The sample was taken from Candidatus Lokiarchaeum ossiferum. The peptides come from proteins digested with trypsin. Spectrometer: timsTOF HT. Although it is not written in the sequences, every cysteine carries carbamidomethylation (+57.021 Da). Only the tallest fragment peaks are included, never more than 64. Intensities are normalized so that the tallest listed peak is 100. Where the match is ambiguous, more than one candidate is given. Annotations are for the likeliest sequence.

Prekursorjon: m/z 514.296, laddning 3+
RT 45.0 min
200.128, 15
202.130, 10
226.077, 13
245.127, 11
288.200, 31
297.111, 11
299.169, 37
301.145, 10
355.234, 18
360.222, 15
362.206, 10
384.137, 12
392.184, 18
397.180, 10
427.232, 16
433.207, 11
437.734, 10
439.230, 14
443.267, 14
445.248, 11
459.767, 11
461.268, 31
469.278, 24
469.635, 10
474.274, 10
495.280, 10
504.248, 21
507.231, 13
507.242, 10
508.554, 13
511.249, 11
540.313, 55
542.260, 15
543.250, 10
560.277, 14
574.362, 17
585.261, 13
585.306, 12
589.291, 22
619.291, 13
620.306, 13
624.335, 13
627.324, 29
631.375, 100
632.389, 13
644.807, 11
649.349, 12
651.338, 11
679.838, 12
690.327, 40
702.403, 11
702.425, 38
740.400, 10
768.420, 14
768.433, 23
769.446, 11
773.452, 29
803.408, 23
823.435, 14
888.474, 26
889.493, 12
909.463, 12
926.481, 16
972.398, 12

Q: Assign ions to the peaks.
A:
360.22,y3
461.27,y4
574.36,y5
631.38,y6
702.43,y7
773.45,y8
888.47,y9
355.23,b3
469.28,b4
540.31,b5
768.42,b7
443.27,y4-18
585.31,y12-17^2
649.35,y13-17^2
299.17,internal NAL
427.23,internal IQNA

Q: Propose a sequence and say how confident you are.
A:
  LIQNALDAAGITVNK	99%

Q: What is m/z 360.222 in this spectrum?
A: Peak at m/z 360.222, assigned y3: the last 3 residues (VNK), charge 1+.